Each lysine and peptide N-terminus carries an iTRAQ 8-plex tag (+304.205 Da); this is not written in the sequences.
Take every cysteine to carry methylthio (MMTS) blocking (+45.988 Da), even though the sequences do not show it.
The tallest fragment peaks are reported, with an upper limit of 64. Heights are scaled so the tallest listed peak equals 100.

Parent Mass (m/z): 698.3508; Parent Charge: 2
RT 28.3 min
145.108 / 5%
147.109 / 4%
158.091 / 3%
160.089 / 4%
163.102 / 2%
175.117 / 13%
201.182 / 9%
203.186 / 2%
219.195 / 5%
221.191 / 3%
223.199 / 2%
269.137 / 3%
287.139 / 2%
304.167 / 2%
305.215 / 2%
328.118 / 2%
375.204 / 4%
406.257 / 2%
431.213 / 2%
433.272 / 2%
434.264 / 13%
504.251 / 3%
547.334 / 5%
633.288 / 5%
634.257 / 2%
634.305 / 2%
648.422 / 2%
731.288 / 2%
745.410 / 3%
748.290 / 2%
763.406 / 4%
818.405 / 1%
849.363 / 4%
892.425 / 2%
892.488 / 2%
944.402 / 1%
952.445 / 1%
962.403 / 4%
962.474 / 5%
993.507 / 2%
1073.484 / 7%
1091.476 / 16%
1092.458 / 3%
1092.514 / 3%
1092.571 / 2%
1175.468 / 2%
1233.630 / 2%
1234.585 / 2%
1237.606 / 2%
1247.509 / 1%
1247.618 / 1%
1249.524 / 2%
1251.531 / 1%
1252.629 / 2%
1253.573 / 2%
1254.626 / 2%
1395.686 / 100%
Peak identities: y1 +R (175.12); y2 +E (304.17); y3 +A (375.20); y4 +E (504.25); y5 +E (633.29); y7 +TD (849.36); b1 +E (434.26); b2 +L (547.33); b4 +TD (763.41); y1-NH3 (158.09); y2-NH3 (287.14); y6-NH3 (731.29); b4-H2O (745.41); a1 (406.26); whole tag (305.22)
Candidate: ELTDEEAER, near certain
Modifications: only the fixed ones; Theoretical neutral mass: 1394.6832 Da; Precursor mass error: +2.7 ppm; Bond coverage: 7 of 8; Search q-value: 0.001; Stretches of unproven order: T3-D4

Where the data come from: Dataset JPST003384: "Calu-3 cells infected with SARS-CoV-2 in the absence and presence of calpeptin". The specimen is from Homo sapiens. Recorded for this sample: strain: Calu-3; material: cells. Protease for the digest: trypsin. Mass spectrometer: TripleTOF 5600.